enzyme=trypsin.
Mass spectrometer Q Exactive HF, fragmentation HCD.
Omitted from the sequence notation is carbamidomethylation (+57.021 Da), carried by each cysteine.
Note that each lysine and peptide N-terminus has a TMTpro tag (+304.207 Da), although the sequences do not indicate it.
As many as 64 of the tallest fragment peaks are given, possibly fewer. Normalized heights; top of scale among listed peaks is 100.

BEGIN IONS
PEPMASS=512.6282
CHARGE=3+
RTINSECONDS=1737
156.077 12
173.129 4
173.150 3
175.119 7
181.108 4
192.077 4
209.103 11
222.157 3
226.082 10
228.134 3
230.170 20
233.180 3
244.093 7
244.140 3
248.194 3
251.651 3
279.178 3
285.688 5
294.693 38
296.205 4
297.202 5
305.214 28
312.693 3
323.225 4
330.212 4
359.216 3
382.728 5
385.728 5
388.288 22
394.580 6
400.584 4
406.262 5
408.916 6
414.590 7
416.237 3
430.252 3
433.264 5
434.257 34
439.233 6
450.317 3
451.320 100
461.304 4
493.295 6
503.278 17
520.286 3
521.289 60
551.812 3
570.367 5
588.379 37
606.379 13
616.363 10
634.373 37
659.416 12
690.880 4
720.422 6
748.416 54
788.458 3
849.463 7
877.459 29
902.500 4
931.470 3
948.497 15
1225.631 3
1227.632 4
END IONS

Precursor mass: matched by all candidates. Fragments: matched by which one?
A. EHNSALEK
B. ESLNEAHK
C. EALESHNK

ESLNEAHK, option B.

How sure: very strong, 99%
What each peak is: 181.11 is internal AH-CO; 209.10 is internal AH; 226.08 is internal NE-H2O; 228.13 is internal LN; 244.09 is internal NE; 294.69 is y2^2; 305.21 is whole tag; 330.21 is y3^2; 385.73 is y4-H2O^2; 406.26 is a1; 434.26 is b1; 451.32 is y1; 493.30 is a2; 503.28 is b2-H2O; 521.29 is b2; 551.81 is y7^2; 570.37 is y2-H2O; 588.38 is y2; 606.38 is a3; 616.36 is b3-H2O; 634.37 is b3; 659.42 is y3; 720.42 is a4; 748.42 is b4; 788.46 is y4; 849.46 is a5; 877.46 is b5; 902.50 is y5; 931.47 is b6-NH3; 948.50 is b6